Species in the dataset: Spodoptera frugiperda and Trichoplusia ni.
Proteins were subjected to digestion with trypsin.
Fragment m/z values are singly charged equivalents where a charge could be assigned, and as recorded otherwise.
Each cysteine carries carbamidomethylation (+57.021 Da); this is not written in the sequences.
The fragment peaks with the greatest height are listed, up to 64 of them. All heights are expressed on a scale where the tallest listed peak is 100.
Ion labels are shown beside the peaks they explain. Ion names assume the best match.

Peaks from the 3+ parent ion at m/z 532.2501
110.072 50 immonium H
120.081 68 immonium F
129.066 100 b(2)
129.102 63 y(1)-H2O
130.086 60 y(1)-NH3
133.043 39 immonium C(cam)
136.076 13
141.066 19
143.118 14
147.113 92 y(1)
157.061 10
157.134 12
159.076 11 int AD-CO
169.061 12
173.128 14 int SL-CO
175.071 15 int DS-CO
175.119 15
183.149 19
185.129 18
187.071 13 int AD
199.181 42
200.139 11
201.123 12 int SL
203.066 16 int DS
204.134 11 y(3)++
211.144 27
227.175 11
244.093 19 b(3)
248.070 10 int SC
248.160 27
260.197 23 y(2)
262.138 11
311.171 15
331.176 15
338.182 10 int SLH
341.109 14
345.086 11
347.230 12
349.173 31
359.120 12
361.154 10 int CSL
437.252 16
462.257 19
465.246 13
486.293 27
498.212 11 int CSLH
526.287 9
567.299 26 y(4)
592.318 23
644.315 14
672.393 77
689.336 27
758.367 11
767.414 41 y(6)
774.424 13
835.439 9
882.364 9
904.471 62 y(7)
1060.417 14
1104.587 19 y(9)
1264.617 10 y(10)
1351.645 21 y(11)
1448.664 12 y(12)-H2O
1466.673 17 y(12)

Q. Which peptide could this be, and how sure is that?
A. GADSCSLHSICFIK
ID confidence: 99%

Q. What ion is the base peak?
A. m/z: 129.066 | Ion: b(2) | Description: the first 2 residues (GA), charge 1+